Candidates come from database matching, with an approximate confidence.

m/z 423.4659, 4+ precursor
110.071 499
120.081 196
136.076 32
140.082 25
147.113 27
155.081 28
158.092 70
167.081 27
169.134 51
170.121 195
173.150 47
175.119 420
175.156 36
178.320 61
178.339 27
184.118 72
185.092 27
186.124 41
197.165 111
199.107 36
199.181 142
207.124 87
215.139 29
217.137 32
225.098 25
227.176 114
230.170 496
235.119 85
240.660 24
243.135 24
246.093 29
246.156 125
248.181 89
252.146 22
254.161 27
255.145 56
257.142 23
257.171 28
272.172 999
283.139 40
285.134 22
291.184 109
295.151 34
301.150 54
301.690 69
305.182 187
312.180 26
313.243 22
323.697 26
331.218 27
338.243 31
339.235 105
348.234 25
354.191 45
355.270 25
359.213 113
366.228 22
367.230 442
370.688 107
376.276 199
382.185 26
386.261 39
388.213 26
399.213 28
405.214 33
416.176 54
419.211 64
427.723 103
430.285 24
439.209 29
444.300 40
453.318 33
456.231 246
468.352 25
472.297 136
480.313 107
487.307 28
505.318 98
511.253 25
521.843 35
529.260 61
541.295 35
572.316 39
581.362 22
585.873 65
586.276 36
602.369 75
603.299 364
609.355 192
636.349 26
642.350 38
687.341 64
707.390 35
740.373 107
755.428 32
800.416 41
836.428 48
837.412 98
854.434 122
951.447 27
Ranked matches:
- [TMT6plex]-HLEMNPHFGSHR (high, 99%)
Modifications: a TMT 6/10/11-plex tag on the N-terminus
Precursor error: -0.9 ppm
Share of listed intensity explained: 49%
Bonds covered: 10 of 11
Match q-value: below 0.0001
Taxon: Homo sapiens
Measured neutral mass: 1689.834 Da
Residues whose order the peaks leave open: P6-H7
Fragment assignments: 110.071 H immonium; 230.170 cleaved tag; 367.230 b1; 175.119 y1; 603.299 y5; 456.231 y4; 120.081 F immonium; 609.355 b3; 305.182 b3²⁺; 854.434 b5; 480.313 b2; 339.235 a1; 427.723 b5²⁺; 837.412 y7; 207.124 internal-PH-CO; 235.119 internal-PH; 184.118 b1²⁺; 158.092 y1-NH3; 419.211 y7²⁺; 836.428 b5-H2O; 586.276 y5-NH3; 295.151 y2-NH3; 246.093 internal-MN; 215.139 internal-LE-CO; 439.209 y4-NH3; 399.213 y3; 951.447 y8; 312.180 y2; 382.185 y3-NH3; 225.098 internal-SH; 243.135 internal-LE; 240.660 b2²⁺; 257.142 internal-HF-CO; 581.362 a3; 285.134 internal-HF

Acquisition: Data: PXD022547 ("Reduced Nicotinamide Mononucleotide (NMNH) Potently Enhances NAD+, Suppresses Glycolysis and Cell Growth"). Material from Homo sapiens was analysed. Experimental condition: material: cultured cells. For digestion, trypsin was used. Acquisition details: instrument Orbitrap Fusion Lumos, fragmentation HCD.